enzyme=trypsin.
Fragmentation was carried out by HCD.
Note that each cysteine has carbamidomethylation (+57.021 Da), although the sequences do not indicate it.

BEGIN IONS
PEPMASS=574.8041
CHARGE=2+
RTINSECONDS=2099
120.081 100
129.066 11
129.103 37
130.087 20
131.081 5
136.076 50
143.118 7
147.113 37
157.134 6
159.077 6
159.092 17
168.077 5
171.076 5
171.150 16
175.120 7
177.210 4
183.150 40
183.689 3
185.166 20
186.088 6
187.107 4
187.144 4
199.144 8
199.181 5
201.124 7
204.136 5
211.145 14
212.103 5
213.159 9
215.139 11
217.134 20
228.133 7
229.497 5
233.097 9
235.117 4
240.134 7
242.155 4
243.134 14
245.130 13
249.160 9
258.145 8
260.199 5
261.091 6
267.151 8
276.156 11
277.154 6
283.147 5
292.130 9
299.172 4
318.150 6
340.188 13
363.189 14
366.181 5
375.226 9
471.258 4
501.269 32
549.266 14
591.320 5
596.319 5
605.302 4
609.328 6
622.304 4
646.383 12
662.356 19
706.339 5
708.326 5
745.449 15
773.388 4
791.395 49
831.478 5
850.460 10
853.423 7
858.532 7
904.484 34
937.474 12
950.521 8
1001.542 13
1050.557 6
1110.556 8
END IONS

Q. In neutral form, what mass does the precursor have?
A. 1147.594 Da, the result of (m/z minus 1.00728) times 2.

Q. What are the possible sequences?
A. FPIEIWSEK
Assignment confidence: 99%

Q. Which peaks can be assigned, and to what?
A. immonium F (120.08) | y1-H2O (129.10) | y1-NH3 (130.09) | y1 (147.11) | immonium W (159.09) | PI-CO internal (183.15) | PI internal (211.15) | IE-CO internal (215.14) | a2 (217.13) | IE internal (243.13) | b2 (245.13) | y2-H2O (258.15) | y2 (276.16) | PIE internal (340.19) | y3 (363.19) | y8++ (501.27) | y4 (549.27) | y5 (662.36) | y6-H2O (773.39) | y6 (791.40) | y7 (904.48) | y8 (1001.54)

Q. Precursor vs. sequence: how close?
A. By calculation the m/z is 574.8030, which means an error of +2.0 ppm.

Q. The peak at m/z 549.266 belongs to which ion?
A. The ion observed at m/z 549.266 is y4. It represents the last 4 residues (WSEK), charge 1+.

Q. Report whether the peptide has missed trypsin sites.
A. There are none.

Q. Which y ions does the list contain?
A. y1, y2, y3, y4, y5, y6, y7 and y8.